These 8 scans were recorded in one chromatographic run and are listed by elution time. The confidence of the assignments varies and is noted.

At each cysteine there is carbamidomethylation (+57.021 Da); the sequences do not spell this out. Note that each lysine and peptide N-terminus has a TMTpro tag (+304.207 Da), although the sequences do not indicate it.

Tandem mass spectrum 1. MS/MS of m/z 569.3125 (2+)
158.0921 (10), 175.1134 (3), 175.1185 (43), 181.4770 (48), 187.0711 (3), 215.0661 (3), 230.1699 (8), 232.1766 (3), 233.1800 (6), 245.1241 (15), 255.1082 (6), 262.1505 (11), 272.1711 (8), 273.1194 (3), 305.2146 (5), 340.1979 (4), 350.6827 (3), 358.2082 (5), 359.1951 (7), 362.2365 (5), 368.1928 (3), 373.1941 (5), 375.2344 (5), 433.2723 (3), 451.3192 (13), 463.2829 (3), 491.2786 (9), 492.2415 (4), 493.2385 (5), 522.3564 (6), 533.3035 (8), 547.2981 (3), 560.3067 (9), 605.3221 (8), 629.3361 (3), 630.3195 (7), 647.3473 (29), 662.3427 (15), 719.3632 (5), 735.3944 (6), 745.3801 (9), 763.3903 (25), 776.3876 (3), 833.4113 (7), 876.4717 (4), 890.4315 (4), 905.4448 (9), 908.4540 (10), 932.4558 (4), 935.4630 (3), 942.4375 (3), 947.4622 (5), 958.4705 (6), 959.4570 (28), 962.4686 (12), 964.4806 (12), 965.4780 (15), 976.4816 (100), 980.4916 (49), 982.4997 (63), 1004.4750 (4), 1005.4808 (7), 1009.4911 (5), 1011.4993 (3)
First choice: GENGTLSR
ID confidence: confident, 99%
Other contenders: none
Backbone bonds with an ion: 7 of 7
Annotated peaks: y1 175.1185 | y2 262.1505 | y3 375.2344 | y5 533.3035 | y6 647.3473 | y7 776.3876 | b1 362.2365 | b2 491.2786 | b3 605.3221 | b4 662.3427 | b5 763.3903 | b6 876.4717 | y1-NH3 158.0921 | y2-NH3 245.1241 | y3-NH3 358.2082 | y6-H2O 629.3361 | y6-NH3 630.3195 | b5-H2O 745.3801 | a2 463.2829 | a5 735.3944 | precursor-H2O 2+ 560.3067 | internal-NGT-H2O 255.1082 | internal-NGT 273.1194 | internal-GTLS 359.1951 | whole tag 305.2146

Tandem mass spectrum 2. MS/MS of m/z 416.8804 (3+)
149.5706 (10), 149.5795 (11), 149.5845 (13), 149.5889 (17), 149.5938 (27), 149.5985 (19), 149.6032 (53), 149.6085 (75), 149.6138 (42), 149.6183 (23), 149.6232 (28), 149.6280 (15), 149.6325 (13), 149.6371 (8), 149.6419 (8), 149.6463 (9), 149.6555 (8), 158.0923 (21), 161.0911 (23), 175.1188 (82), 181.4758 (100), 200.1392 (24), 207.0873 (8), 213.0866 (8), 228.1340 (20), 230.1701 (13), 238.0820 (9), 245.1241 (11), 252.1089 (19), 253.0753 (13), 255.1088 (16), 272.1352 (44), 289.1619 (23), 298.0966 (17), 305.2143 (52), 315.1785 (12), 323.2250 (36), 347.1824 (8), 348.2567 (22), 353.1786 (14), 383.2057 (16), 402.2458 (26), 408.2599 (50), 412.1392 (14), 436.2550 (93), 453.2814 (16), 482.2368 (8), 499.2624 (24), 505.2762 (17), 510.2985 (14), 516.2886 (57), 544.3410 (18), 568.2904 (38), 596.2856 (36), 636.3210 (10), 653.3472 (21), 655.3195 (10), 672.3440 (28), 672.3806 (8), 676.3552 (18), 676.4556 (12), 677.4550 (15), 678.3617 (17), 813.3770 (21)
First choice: MCHNINR
ID confidence: confident, 99%
Other contenders: none
Backbone bonds with an ion: 6 of 6
Annotated peaks: y1 175.1188 | y2 289.1619 | y3 402.2458 | y4 516.2886 | y5 653.3472 | y6 813.3770 | b1 436.2550 | b2 596.2856 | y1-NH3 158.0923 | y2-NH3 272.1352 | y4-NH3 499.2624 | y5-NH3 636.3210 | a1 408.2599 | a2 568.2904 | internal-CHN 412.1392 | whole tag 305.2143

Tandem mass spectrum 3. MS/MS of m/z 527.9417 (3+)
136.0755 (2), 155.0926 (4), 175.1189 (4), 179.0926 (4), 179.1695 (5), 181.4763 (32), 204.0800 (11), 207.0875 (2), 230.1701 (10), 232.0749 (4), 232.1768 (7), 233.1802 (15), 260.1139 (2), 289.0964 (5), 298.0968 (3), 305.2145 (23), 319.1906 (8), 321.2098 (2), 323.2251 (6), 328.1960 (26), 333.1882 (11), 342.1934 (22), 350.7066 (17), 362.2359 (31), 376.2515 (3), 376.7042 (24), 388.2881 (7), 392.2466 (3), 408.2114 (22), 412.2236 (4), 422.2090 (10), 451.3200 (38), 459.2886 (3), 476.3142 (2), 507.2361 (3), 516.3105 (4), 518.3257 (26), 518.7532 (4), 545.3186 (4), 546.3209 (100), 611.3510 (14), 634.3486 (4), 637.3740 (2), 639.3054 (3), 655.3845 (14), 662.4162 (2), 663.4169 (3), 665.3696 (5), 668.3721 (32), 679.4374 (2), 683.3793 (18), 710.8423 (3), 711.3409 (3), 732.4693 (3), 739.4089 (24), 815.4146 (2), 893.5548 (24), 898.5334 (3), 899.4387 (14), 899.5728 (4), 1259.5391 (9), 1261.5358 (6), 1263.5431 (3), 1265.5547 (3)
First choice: GPSHCAGCK
ID confidence: confident, 99%
Other contenders: none
Backbone bonds with an ion: 8 of 8
Annotated peaks: y1 451.3200 | y2 611.3510 | y3 668.3721 | y4 739.4089 | y5 899.4387 | y6 2+ 518.7532 | b1 362.2359 | b2 459.2886 | b3 546.3209 | b4 683.3793 | b4 2+ 342.1934 | b5 2+ 422.2090 | b4-H2O 665.3696 | b4-H2O 2+ 333.1882 | a3 518.3257 | a4 655.3845 | internal-CA-CO 204.0800 | internal-CA 232.0749 | internal-CAG 289.0964 | internal-HC 298.0968 | whole tag 305.2145

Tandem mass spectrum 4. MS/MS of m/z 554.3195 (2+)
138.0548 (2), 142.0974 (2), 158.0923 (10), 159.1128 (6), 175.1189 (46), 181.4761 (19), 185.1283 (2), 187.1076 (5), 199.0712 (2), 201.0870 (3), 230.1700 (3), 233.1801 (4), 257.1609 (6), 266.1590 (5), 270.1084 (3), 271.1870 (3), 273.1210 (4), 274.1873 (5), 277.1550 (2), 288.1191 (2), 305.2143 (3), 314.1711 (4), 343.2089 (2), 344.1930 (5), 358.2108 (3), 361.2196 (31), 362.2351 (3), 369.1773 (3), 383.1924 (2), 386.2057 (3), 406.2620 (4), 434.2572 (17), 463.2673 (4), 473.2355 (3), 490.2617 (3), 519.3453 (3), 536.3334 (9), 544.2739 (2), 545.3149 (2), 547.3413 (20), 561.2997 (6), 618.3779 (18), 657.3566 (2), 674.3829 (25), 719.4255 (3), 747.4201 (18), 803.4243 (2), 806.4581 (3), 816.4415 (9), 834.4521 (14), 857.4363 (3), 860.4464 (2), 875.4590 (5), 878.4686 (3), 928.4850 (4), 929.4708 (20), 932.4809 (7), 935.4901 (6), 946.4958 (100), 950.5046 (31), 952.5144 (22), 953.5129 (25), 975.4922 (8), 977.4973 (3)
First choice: EIAESVR
ID confidence: likely, 65%
Other contenders: ELAESVR [unlikely, 30%]
I/L variants: identical fragment masses.
Annotated peaks for the first candidate: y1 175.1189 | y2 274.1873 | y3 361.2196 | y4 490.2617 | y5 561.2997 | y6 674.3829 | b1 434.2572 | b2 547.3413 | b3 618.3779 | b4 747.4201 | b5 834.4521 | y1-NH3 158.0923 | y2-NH3 257.1609 | y3-H2O 343.2089 | y3-NH3 344.1930 | y4-NH3 473.2355 | y5-NH3 544.2739 | y6-NH3 657.3566 | b5-H2O 816.4415 | a1 406.2620 | a2 519.3453 | a4 719.4255 | a5 806.4581 | precursor-H2O 2+ 545.3149 | internal-SV-CO 159.1128 | internal-IA 185.1283 | internal-SV 187.1076 | internal-AE 201.0870 | internal-AES-H2O 270.1084 | internal-AES 288.1191 | internal-IAE 314.1711 | whole tag 305.2143

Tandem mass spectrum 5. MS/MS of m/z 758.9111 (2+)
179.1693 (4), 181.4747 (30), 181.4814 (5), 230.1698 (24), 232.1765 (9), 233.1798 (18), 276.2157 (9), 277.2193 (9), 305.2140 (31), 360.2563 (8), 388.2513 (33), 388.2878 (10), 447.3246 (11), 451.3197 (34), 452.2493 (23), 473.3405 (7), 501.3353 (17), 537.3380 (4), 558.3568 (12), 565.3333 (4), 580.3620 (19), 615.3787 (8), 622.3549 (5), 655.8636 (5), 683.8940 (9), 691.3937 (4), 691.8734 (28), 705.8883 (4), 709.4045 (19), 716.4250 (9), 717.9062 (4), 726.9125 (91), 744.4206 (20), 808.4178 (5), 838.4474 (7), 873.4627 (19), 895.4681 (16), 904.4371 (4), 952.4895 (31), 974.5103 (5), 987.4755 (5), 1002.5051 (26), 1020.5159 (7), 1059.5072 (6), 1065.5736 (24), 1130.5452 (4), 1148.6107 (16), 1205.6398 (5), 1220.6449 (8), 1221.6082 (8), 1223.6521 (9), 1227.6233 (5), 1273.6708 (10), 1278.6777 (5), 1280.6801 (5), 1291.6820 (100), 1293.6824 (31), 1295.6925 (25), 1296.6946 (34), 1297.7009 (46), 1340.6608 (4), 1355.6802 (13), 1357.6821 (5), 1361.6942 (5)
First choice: M(+15.99)LGGEEEK
ID confidence: confident, 99%
Other contenders: none
Backbone bonds with an ion: 7 of 7
Annotated peaks: y1 451.3197 | y2 580.3620 | y3 709.4045 | y4 838.4474 | y5 895.4681 | y6 952.4895 | y7 1065.5736 | b1 452.2493 | b2 565.3333 | b3 622.3549 | b5 808.4178 | y3-H2O 691.3937 | b2-CH4SO 501.3353 | b3-CH4SO 558.3568 | b4-CH4SO 615.3787 | b5-CH4SO 744.4206 | b6-CH4SO 873.4627 | b7-CH4SO 1002.5051 | a2 537.3380 | precursor-CH4SO 2+ 726.9125 | whole tag 305.2140

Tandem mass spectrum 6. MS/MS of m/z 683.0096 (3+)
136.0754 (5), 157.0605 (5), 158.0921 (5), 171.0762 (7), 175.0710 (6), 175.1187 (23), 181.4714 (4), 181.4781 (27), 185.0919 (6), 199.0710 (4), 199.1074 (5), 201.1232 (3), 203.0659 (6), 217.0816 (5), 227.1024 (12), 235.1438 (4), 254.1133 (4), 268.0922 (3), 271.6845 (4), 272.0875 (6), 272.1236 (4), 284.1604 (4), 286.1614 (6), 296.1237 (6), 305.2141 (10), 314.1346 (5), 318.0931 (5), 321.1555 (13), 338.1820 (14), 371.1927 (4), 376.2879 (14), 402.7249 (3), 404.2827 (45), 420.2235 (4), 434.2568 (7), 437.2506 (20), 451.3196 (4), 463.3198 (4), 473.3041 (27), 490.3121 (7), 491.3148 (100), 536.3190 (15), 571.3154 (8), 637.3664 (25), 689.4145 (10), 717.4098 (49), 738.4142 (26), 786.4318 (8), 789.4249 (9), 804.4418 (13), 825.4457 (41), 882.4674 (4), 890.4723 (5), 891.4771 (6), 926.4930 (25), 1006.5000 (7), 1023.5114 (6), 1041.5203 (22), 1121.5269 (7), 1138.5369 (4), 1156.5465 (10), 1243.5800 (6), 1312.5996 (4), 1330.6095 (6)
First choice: VSPESSDDTSTTVVYR
ID confidence: confident, 99%
Other contenders: none
Backbone bonds with an ion: 14 of 15
Annotated peaks: y1 175.1187 | y2 338.1820 | y3 437.2506 | y4 536.3190 | y5 637.3664 | y6 738.4142 | y7 825.4457 | y8 926.4930 | y9 1041.5203 | y10 1156.5465 | y11 1243.5800 | y12 1330.6095 | b1 404.2827 | b2 491.3148 | b4 717.4098 | b5 804.4418 | b6 891.4771 | b7 1006.5000 | b8 1121.5269 | y1-NH3 158.0921 | y2-NH3 321.1555 | y3-NH3 420.2235 | y9-H2O 1023.5114 | y10-H2O 1138.5369 | y12-H2O 1312.5996 | b2-H2O 473.3041 | b5-H2O 786.4318 | a1 376.2879 | a2 463.3198 | a4 689.4145 | internal-SS-H2O 157.0605 | internal-SS 175.0710 | internal-SP 185.0919 | internal-ES-H2O 199.0710 | internal-PE-CO 199.1074 | internal-TV 201.1232 | internal-SD 203.0659 | internal-ES 217.0816 | internal-PE 227.1024 | internal-SPE-H2O 296.1237 | internal-SPE 314.1346 | internal-SDD 318.0931 | immonium Y 136.0754 | whole tag 305.2141

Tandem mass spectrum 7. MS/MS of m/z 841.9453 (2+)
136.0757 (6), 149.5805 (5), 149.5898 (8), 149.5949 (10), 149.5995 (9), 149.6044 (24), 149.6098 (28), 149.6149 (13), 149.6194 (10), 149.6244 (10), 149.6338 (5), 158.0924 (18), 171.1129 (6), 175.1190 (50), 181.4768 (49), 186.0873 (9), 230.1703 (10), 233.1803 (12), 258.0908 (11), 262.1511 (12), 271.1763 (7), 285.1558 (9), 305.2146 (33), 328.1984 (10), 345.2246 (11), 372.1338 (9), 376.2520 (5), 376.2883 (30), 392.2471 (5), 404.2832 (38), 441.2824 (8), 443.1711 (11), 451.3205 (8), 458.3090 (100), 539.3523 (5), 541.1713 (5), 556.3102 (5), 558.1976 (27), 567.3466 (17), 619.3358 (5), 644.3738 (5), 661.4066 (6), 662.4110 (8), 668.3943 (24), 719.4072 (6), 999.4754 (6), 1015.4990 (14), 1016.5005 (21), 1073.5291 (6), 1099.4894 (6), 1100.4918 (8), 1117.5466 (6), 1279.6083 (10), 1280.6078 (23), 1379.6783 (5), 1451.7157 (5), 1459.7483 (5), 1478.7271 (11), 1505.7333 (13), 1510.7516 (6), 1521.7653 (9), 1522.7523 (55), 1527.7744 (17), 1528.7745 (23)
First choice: VYTPCNADIGLR
ID confidence: confident, 99%
Other contenders: none
Backbone bonds with an ion: 7 of 11
Annotated peaks: y1 175.1190 | y3 345.2246 | y4 458.3090 | y6 644.3738 | y9 1015.4990 | y11 1279.6083 | b1 404.2832 | b2 567.3466 | b3 668.3943 | y1-NH3 158.0924 | y2-NH3 271.1763 | y3-NH3 328.1984 | y4-NH3 441.2824 | y5-NH3 556.3102 | a1 376.2883 | a2 539.3523 | internal-PCN 372.1338 | internal-PCNA 443.1711 | internal-PCNAD 558.1976 | immonium Y 136.0757 | whole tag 305.2146

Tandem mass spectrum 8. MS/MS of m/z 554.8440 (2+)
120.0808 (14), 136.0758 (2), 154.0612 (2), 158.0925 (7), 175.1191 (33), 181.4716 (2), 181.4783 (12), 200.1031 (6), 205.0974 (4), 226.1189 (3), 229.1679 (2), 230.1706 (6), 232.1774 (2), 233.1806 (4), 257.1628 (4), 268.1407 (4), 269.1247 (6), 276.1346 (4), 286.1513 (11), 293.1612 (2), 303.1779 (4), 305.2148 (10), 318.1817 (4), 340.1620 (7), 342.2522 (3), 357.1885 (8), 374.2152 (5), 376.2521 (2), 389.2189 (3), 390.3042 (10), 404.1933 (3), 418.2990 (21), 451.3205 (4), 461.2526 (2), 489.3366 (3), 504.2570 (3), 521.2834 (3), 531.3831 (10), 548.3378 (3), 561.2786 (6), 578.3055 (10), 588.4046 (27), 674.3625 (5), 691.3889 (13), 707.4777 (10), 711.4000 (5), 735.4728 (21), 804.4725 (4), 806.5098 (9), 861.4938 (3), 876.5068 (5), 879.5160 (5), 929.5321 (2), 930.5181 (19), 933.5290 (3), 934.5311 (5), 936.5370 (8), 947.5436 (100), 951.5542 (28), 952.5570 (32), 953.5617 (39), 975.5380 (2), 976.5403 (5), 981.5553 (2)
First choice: LIGFAQR
ID confidence: confident, 99%
Other contenders: none
Backbone bonds with an ion: 6 of 6
Annotated peaks: y1 175.1191 | y2 303.1779 | y3 374.2152 | y4 521.2834 | y5 578.3055 | y6 691.3889 | b1 418.2990 | b2 531.3831 | b3 588.4046 | b4 735.4728 | b5 806.5098 | y1-NH3 158.0925 | y2-NH3 286.1513 | y3-NH3 357.1885 | y4-NH3 504.2570 | y5-NH3 561.2786 | y6-NH3 674.3625 | a1 390.3042 | a4 707.4777 | internal-GFA 276.1346 | internal-IGF 318.1817 | internal-IGFA 389.2189 | internal-GFAQ 404.1933 | immonium F 120.0808 | whole tag 305.2148

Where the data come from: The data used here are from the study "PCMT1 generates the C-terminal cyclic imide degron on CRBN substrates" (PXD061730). Organisms in this study: Homo sapiens and Mus musculus. Experimental condition: run type: fraction series; material: hippocampus; tmt channels: wild type and Crbn knockout mice (4 each); fraction: 10. The peptides come from proteins digested with trypsin. Run on Orbitrap Eclipse, fragmented with HCD.